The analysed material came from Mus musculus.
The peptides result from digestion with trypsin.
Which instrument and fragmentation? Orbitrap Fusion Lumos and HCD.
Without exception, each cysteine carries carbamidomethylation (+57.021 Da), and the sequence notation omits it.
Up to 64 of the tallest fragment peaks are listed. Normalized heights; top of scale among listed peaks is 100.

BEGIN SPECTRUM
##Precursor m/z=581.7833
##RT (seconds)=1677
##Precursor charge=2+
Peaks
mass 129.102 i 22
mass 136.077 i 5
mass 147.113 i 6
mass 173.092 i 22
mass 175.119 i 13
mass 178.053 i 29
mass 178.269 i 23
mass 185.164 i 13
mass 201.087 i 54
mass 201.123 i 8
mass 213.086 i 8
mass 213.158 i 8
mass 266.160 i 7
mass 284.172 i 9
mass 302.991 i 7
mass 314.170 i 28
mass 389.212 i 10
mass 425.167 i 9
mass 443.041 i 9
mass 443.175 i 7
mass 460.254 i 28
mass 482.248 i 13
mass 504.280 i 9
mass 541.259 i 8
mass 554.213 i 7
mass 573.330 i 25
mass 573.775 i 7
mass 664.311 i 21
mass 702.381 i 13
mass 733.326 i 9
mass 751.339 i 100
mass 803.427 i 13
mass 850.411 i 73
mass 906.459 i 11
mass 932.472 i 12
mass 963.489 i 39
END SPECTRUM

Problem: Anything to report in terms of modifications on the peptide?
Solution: No, none to report.

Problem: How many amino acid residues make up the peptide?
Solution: The peptide has 10 residues.

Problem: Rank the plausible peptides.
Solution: ETETELAVDR (secure)

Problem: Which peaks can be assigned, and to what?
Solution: 175.12 (y1), 213.09 (b2-H2O), 389.21 (y3), 443.18 (b4-H2O), 460.25 (y4), 573.33 (y5), 702.38 (y6), 803.43 (y7), 932.47 (y8)